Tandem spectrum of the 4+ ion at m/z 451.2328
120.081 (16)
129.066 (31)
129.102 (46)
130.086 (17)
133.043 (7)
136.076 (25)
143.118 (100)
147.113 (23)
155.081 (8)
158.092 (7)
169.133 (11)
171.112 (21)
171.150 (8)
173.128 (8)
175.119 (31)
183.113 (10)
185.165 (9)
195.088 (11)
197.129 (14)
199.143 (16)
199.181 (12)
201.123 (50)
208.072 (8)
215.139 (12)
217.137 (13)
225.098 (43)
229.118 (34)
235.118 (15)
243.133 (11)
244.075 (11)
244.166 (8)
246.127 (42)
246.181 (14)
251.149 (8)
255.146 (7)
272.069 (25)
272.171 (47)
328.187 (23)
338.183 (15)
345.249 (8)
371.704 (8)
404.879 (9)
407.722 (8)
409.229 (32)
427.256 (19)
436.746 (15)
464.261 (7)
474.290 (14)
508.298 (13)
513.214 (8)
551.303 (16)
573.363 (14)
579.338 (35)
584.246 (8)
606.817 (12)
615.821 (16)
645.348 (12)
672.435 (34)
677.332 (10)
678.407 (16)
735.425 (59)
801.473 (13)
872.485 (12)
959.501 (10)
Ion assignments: 133.043: imm(C(cam)), 143.118: a2, 158.092: y1-NH3, 171.112: b2, 175.119: y1, 255.146: y2-NH3, 272.171: y2, 409.229: y3, 436.746: y8²⁺, 508.298: y4, 551.303: y11²⁺, 579.338: y5, 606.817: y12-H2O²⁺, 615.821: y12²⁺, 678.407: y6, 735.425: y7, 872.485: y8
Suggested sequence: AVQC[Carbamidomethyl]IEAASHGVAVHPR
How sure: 99%
Mods: carbamidomethylation on C4 | Theoretical neutral mass: 1800.9053 Da | Residues the ladder does not order: A1-V2, Q3-I5, A7-S9

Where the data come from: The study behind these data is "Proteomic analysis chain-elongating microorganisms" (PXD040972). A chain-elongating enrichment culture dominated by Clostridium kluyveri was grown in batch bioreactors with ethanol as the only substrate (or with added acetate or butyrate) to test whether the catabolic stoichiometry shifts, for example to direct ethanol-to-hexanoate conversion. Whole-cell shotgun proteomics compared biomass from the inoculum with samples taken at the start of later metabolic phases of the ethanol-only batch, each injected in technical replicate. Conditions of this sample: organism: Clostridium kluyveri-dominated enrichment culture; material: cell pellet; medium: mineral medium. The protease here was trypsin. Acquired on Q Exactive with HCD.